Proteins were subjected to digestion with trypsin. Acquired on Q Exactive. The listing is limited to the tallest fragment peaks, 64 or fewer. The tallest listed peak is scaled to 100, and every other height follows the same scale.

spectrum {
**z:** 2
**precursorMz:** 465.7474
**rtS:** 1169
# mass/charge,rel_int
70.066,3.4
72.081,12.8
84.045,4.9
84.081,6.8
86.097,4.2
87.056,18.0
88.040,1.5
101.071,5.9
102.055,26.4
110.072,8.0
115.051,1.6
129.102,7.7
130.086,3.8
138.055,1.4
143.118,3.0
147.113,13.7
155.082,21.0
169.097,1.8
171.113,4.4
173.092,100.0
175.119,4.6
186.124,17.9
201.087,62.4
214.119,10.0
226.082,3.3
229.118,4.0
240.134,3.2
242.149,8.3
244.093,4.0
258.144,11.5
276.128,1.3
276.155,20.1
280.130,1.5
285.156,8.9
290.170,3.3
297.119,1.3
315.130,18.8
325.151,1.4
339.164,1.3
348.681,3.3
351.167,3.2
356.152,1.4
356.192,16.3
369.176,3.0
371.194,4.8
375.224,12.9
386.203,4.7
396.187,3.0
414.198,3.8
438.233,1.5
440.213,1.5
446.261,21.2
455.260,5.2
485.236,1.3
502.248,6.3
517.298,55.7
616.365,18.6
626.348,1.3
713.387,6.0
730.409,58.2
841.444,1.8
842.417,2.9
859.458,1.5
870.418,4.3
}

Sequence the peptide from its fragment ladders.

In neutral form, the 2+ precursor at m/z 465.7474 has a mass of 929.480 Da.

The y series goes from the C-terminus, and its starting value is water plus a proton (19.018):
y1 147.113: +128.095 = K
y2 276.155: +129.042 = E
y3 375.224: +99.069 = V
y4 446.261: +71.037 = A
y5 517.298: +71.037 = A
y6 616.365: +99.067 = V
y7 730.409: +114.044 = N
y8 859.458: +129.049 = E
From the final y ion to the full peptide (MH+): 71.03 = A

b ladder, read from the N-terminal end, beginning with a proton (1.007):
b2 201.087: +200.080 = perhaps A + E (order unknown)
b3 315.130: +114.043 = N
b4 414.198: +99.068 = V
b5 485.236: +71.038 = A

The peptide comes out as AENVAAVEK, calculated mass 929.482 Da.

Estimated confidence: 99%
Marked peaks:
72.08	imm. V
84.05	imm. E-H2O
84.08	imm. K-NH3
87.06	imm. N
102.06	imm. E
129.10	y1-H2O+
130.09	y1-NH3+
143.12	int VA-CO
147.11	y1+
171.11	int VA
173.09	a2+
186.12	int NV-CO
201.09	b2+
214.12	int NV
226.08	int EN-H2O
229.12	int VE
242.15	int VAA
244.09	int EN
258.14	y2-H2O+
276.16	y2+
285.16	int NVA
297.12	b3-H2O+
315.13	b3+
356.19	int NVAA
371.19	int AAVE
375.22	y3+
386.20	a4+
396.19	b4-H2O+
414.20	b4+
446.26	y4+
485.24	b5+
517.30	y5+
616.37	y6+
713.39	y7-NH3+
730.41	y7+
841.44	y8-H2O+
859.46	y8+